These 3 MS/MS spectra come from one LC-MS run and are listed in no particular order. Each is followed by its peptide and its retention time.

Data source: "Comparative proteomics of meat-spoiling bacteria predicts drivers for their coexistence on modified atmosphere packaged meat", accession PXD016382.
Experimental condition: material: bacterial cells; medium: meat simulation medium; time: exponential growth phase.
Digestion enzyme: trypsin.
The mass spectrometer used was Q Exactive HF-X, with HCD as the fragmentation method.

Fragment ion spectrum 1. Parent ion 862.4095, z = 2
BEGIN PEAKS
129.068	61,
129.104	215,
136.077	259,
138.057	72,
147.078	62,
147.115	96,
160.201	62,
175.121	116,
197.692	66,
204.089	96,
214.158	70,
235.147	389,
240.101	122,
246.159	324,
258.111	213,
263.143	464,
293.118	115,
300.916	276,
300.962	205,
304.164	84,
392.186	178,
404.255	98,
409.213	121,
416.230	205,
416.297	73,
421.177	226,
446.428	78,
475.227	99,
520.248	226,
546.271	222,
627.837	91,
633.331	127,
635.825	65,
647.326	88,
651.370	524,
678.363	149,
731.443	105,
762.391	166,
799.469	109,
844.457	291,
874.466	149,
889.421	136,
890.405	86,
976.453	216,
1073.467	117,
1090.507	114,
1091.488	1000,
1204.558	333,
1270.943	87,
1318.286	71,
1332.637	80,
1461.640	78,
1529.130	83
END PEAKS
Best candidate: VYEQIN(+0.98)SQNTANDAR, 0.98
Peak identities:
* 175.12 = y1
* 246.16 = y2
* 475.23 = y4
* 546.27 = y5
* 647.33 = y6
* 889.42 = y8
* 976.45 = y9
* 1091.49 = y10
* 1204.56 = y11
* 1332.64 = y12
* 263.14 = b2
* 392.19 = b3
* 520.25 = b4
* 633.33 = b5
* 1073.47 = y10-H2O
* 1461.64 = b13-NH3
* 235.15 = a2
* 240.10 = EQ-H2O internal
* 258.11 = EQ internal
* 293.12 = YE internal
* 421.18 = YEQ internal
* 136.08 = immonium Y
RT: 31.2 min

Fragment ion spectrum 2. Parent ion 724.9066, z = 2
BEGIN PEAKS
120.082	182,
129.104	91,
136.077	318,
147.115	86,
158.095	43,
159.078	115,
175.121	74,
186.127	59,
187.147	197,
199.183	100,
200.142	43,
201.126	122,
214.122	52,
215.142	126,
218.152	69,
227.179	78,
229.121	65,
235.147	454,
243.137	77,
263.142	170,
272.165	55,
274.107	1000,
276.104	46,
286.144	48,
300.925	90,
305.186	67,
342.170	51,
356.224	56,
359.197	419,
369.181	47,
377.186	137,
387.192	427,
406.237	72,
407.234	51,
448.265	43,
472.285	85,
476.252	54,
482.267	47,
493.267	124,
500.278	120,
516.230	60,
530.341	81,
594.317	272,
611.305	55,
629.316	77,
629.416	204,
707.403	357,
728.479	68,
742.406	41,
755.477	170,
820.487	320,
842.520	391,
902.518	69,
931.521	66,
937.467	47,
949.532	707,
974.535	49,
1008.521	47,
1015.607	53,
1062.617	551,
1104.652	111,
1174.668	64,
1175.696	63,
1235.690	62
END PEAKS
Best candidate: TGDIIEIITSTSAK, 0.99
Peak identities:
* 147.12 = y1
* 218.15 = y2
* 305.19 = y3
* 406.24 = y4
* 493.27 = y5
* 594.32 = y6
* 707.40 = y7
* 820.49 = y8
* 949.53 = y9
* 1062.62 = y10
* 1175.70 = y11
* 159.08 = b2
* 274.11 = b3
* 387.19 = b4
* 500.28 = b5
* 629.32 = b6
* 742.41 = b7
* 129.10 = y1-H2O
* 200.14 = y2-H2O
* 201.13 = y2-NH3
* 931.52 = y9-H2O
* 369.18 = b4-H2O
* 482.27 = b5-H2O
* 611.31 = b6-H2O
* 359.20 = a4
* 472.29 = a5
* 187.15 = IT-CO internal
* 199.18 = II-CO internal
* 215.14 = IT internal
* 227.18 = II internal
* 229.12 = DI internal
* 243.14 = IE internal
* 286.14 = GDI internal
* 356.22 = IIE internal
RT: 57.5 min

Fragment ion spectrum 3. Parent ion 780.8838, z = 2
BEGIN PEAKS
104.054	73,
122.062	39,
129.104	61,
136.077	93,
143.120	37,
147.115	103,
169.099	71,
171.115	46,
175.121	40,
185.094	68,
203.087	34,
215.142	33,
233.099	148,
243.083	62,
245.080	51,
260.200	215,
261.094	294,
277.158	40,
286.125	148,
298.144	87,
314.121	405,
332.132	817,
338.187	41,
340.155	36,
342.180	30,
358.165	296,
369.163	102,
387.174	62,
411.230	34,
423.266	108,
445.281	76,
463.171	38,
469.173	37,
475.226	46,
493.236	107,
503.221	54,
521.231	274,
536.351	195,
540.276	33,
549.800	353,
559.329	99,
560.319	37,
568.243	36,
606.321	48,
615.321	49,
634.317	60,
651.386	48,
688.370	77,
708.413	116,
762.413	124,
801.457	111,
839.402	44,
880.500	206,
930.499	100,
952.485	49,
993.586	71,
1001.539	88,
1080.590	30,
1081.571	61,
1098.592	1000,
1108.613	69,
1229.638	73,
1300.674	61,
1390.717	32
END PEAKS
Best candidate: EMAMPAELENGQIK, 0.99
Peak identities:
* 147.12 = y1
* 260.20 = y2
* 445.28 = y4
* 559.33 = y5
* 688.37 = y6
* 801.46 = y7
* 930.50 = y8
* 1001.54 = y9
* 1098.59 = y10
* 549.80 = y10²⁺
* 1229.64 = y11
* 615.32 = y11²⁺
* 1300.67 = y12
* 261.09 = b2
* 332.13 = b3
* 463.17 = b4
* 129.10 = y1-H2O
* 1080.59 = y10-H2O
* 1081.57 = y10-NH3
* 606.32 = y11-H2O²⁺
* 243.08 = b2-H2O
* 314.12 = b3-H2O
* 233.10 = a2
* 169.10 = PA internal
* 203.09 = MA internal
* 298.14 = PAE internal
* 411.23 = PAEL internal
* 540.28 = PAELE internal
* 104.05 = immonium M
RT: 47.3 min